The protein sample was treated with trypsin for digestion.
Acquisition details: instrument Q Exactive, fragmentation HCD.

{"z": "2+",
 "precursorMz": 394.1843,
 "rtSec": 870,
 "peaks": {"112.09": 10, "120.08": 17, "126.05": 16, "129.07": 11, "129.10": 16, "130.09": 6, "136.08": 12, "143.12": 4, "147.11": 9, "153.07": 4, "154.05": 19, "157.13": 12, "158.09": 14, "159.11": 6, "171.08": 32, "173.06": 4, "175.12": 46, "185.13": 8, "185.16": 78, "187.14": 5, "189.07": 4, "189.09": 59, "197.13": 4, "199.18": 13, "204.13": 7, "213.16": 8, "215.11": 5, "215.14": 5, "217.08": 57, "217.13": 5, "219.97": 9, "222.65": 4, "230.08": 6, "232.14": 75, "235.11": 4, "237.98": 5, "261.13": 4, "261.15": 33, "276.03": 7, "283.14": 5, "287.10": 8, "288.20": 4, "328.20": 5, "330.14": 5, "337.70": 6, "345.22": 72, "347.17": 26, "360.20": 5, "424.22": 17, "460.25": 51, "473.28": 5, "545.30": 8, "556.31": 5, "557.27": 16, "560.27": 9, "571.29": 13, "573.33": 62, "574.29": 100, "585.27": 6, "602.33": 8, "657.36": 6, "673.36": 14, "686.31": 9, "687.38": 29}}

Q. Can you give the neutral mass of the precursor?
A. Mass (neutral) 786.354 Da, computed as (m/z − 1.00728) × 2.

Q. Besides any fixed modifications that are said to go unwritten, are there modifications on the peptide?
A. Modifications to report: none.

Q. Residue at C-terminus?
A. Lysine (K)

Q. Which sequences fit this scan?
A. TDFYGGK
How sure: 99%
Alternative assignments: -

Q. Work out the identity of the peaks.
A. Imm-F = 120.08, y1-H2O+ = 129.10, y1-NH3+ = 130.09, Imm-Y = 136.08, y1+ = 147.11, a2+ = 189.09, y2+ = 204.13, b2+ = 217.08, y3+ = 261.15, y4+ = 424.22, y5+ = 571.29, y6+ = 686.31

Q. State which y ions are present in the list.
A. y1, y2, y3, y4, y5 and y6.

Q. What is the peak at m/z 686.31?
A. m/z 686.31: y6+, the last 6 residues (DFYGGK), charge 1+.

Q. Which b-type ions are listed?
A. b2.

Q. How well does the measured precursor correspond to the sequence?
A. Error in ppm: -1.0 (calculated m/z 394.1847).